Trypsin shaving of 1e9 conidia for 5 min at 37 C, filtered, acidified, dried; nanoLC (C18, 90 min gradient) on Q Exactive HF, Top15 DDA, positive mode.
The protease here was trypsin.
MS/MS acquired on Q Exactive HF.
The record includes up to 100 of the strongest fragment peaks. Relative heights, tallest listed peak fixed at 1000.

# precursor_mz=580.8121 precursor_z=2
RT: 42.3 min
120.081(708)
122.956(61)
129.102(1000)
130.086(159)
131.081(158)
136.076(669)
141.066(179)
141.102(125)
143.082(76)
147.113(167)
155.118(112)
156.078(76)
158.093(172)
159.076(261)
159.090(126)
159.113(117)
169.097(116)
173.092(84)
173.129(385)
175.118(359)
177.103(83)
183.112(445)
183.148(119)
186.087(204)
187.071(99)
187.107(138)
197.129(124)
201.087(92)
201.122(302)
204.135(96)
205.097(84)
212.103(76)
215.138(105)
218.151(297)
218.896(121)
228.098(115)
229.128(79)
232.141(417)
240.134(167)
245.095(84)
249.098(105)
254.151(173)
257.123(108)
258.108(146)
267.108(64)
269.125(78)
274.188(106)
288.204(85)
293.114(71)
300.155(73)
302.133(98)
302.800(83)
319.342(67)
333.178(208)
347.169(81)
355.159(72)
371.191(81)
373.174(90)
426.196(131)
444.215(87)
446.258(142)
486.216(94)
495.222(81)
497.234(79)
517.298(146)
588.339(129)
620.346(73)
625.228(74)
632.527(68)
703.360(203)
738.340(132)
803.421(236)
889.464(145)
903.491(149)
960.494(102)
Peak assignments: y1 +K = 147.11, y2 +A = 218.15, y3 +D = 333.18, y4 +L = 446.26, y8 = 889.46, y9 +A = 960.49, b2 +LS = 201.12, y1-H2O = 129.10, y1-NH3 = 130.09, b2-H2O = 183.11, b3-H2O = 254.15, a2 = 173.13, int(LDA) = 300.16
Call: LSAESINLDAK (very strong)
Modified residues: none; Formula: C49H85N13O19; Calculated monoisotopic mass: 1159.6085 Da; Bond coverage: 6 of 10; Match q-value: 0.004; Precursor neutral mass: 1159.610 Da; Cleavage: one end was not made by the enzyme; Order taken from the database: L1-S2, E4-N7